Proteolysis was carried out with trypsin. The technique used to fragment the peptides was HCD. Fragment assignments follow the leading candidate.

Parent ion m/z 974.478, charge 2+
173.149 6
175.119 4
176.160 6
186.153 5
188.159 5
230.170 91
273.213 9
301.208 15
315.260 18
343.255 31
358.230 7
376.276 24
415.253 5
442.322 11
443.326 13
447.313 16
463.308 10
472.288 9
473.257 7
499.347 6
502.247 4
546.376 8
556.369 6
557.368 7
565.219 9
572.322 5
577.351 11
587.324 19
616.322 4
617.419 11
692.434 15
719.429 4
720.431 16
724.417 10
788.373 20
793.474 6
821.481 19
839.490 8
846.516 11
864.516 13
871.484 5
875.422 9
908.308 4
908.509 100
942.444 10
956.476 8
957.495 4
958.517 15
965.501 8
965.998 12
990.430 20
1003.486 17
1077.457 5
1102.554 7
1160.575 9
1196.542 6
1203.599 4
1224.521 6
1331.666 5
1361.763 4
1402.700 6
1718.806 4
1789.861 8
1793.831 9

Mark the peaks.
376.276 y1 +K[+229.1629]
463.308 y2 +S
577.351 y3 +N
724.417 y4 +F
871.484 y5 +F
958.517 y6 +S
1160.575 y8 +SD
301.208 b1 +[+229.1629]-A
358.230 b2 +G
415.253 b3 +G
616.322 b6 +GGS
788.373 b8 +GD
990.430 b10 +SD
1077.457 b11 +S
1224.521 b12 +F
273.213 a1
1196.542 a12
230.170 intact tag

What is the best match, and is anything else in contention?
[+229.1629]-AGGGGSGDSDSFFNSK[+229.1629]
Conf.: very strong